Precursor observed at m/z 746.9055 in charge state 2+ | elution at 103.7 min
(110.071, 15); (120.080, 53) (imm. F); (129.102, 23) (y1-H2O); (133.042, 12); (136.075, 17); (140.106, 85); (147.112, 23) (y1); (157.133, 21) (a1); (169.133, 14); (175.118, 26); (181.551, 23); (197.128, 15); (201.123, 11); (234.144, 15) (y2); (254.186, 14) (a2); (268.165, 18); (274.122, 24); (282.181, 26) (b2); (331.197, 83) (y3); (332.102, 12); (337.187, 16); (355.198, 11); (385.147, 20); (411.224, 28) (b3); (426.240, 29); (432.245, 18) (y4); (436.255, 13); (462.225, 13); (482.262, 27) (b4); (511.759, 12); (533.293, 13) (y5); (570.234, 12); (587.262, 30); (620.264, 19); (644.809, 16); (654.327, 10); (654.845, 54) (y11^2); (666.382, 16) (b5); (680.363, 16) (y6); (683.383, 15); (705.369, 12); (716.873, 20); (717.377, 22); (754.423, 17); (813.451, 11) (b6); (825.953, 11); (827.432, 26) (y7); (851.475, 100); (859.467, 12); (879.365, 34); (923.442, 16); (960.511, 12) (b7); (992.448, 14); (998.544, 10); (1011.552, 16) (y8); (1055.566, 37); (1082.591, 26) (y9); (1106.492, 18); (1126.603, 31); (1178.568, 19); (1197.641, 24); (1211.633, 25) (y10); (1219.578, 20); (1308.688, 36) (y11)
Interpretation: K[+56.0262]PEAK[+56.0262]FFTTPSK
Confidence: highly likely, 85%
Alternative assignments: anything else (less likely, 15%)
PTMs: propionylation on K1 and propionylation on K5
Elemental formula: C71H109N15O20
Calculated monoisotopic mass: 1491.7973 Da
Precursor error: -0.6 ppm
Share of listed intensity explained: 39%
Backbone bonds with an ion: 11 of 11
Source protein: Ribosomal L1 domain-containing protein 1 (RSL1D1, O76021)
Position in protein: 457-468
Observed mass: 1491.796 Da

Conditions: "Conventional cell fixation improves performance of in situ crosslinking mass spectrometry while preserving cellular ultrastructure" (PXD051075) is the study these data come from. Species listed for the study: Escherichia coli and Homo sapiens. Sample details: strain: A549; material: cells; treatment: 4% formaldehyde fixation; dose: 1 mM labeling reagent; time: 30 min labeling; medium: Ham's F-12K with 10% FBS. The digesting enzyme was trypsin. Spectra were recorded on Orbitrap Eclipse using HCD fragmentation.